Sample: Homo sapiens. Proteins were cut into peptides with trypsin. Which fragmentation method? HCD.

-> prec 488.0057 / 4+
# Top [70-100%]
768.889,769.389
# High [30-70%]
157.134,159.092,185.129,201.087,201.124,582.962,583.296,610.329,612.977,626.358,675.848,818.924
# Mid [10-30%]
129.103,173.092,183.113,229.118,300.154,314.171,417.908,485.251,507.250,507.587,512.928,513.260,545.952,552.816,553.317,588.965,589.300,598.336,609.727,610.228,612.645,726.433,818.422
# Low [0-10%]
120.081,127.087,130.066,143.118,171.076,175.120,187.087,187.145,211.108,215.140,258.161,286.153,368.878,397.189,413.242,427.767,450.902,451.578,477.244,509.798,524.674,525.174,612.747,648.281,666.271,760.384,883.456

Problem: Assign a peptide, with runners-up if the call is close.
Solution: LAEVWMDSYKKIFYR [firm]

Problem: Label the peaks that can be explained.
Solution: 120.081 immonium F; 157.134 a2; 159.092 immonium W; 173.092 int. AE-CO; 175.120 y1; 185.129 b2; 201.087 int. AE; 201.124 int. EV-CO; 211.108 int. EV-H2O; 229.118 int. EV; 258.161 int. VW-CO; 286.153 int. VW; 300.154 int. AEV; 314.171 b3; 368.878 y8 3+; 413.242 b4; 427.767 y6 2+; 450.902 y10 3+; 485.251 y3; 512.928 y11 3+; 513.260 y11 3+ iso1; 545.952 y12 3+; 552.816 y8 2+; 553.317 y8 2+ iso1; 588.965 y13 3+; 589.300 y13 3+ iso1; 598.336 y4; 610.329 y9 2+; 612.645 y14 3+; 612.977 y14 3+ iso1; 675.848 y10 2+; 726.433 y5; 768.889 y11 2+; 769.389 y11 2+ iso1; 818.422 y12 2+; 818.924 y12 2+ iso1

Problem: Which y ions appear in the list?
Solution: y1, y3, y4, y5, y6, y8, y9, y10, y11, y12, y13 and y14.

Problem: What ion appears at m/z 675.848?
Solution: Peak m/z 675.848 -> y10 2+: the last 10 residues (MDSYKKIFYR), charge 2+.

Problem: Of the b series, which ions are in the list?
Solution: b2, b3 and b4.